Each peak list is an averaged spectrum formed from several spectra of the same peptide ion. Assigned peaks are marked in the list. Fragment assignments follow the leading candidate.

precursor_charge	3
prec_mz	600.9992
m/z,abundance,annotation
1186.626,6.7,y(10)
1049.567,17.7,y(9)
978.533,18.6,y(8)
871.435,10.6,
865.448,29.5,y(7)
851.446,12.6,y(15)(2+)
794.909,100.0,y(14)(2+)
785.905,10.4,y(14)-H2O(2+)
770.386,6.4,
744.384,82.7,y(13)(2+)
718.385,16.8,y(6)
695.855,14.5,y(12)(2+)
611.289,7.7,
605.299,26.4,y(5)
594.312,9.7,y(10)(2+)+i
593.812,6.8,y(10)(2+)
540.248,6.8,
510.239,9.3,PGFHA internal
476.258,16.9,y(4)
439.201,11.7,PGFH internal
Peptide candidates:
#1 VITPGFHALFIEAMVR, probability 99%
Mods: none; Elemental formula: C85H133N21O20S; Calculated mass: 1799.9756 Da; Explained intensity: 93%; Bonds covered: 11 of 15; Residues whose order the peaks leave open: G5-F6, A13-R16

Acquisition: Material from Zea mays was analysed. Fragmentation technique: CID.